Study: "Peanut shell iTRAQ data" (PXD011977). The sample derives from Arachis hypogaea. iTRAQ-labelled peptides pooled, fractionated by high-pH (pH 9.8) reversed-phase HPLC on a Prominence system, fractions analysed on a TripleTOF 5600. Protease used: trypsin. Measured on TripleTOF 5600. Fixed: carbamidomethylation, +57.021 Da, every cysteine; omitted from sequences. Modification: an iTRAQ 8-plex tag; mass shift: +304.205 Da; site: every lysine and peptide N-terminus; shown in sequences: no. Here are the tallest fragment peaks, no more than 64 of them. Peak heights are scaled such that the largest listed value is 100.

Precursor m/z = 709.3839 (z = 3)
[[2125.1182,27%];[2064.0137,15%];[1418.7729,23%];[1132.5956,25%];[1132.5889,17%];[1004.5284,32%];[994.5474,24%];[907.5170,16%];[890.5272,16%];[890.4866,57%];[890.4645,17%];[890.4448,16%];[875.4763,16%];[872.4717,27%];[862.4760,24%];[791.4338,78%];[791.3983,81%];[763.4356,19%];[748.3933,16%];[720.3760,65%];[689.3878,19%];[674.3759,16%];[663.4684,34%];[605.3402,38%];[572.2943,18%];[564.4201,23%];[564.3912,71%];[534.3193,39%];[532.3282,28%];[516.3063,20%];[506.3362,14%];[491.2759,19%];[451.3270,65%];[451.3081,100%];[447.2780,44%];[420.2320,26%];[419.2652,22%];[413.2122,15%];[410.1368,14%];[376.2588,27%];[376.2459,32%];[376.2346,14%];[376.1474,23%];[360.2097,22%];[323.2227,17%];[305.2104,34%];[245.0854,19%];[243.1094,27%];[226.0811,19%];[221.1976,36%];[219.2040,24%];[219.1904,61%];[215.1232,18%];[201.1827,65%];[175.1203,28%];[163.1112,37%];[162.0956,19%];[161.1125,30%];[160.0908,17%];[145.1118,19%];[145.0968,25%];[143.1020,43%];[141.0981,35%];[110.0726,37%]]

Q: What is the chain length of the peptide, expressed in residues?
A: The peptide has 15 residues.

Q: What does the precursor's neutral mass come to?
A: Subtract 1.00728 from the m/z and multiply the result by 3: 2125.130 Da.

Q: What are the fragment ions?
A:
mz,ion
305.2104,cleaved tag
376.2459,b1
413.2122,int. AVNQ
447.2780,b2
451.3270,y1
516.3063,b3-H2O
534.3193,b3
564.3912,y2
663.4684,y3
720.3760,b5
791.4338,b6
872.4717,b7-H2O
890.4866,b7
890.5272,y5-NH3
1004.5284,b8
1132.5889,b9

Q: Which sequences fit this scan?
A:
1. AASAN(+0.98)AVNQSDEVLK (confident, 98%)